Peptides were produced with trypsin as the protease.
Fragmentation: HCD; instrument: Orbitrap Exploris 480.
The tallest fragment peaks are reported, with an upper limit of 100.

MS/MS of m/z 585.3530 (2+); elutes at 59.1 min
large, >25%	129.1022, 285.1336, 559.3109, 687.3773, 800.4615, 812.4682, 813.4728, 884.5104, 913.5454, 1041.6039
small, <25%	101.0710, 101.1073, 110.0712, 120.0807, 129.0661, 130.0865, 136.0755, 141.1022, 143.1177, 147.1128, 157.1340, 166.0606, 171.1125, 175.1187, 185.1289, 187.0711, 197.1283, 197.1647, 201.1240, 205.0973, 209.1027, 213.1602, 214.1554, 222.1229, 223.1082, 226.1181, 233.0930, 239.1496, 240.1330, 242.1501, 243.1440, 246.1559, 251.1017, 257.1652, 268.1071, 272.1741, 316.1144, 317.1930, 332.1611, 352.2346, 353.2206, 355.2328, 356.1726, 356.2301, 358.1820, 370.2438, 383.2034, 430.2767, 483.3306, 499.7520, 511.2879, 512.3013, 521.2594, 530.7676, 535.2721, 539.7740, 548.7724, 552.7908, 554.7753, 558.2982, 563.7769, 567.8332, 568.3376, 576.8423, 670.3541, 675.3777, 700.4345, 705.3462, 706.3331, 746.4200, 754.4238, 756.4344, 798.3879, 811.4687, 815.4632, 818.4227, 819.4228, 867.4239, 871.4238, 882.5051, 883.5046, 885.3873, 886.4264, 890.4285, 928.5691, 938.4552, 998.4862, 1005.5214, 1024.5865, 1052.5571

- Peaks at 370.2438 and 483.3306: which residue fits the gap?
  Spacing 113.0868 -> leucine or isoleucine (L/I), residue mass 113.0841.

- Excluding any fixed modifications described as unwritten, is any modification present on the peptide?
  The answer is no.

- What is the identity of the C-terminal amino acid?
  Arginine, i.e. R.

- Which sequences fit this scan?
    KQLLQELAAR - 99%

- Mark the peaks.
  913.5454 → y8
1041.6039 → y9
800.4615 → y7
687.3773 → y6
175.1187 → y1
240.1330 → b2-NH3
576.8423 → precursor-NH3++
239.1496 → b2-H2O
370.2438 → b3
101.0710 → imm. Q
430.2767 → y4
101.1073 → a1
1024.5865 → y9-NH3
512.3013 → y9-H2O++
317.1930 → y3
483.3306 → b4
353.2206 → b3-NH3
246.1559 → y2
670.3541 → y6-NH3
352.2346 → b3-H2O
355.2328 → int(QLL)

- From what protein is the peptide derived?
  Nitrogen regulatory IIA Ntr protein (ptsN, Q1MM86, Rhizobium johnstonii), residues 22 to 31; number of other genes with the same peptide: 3.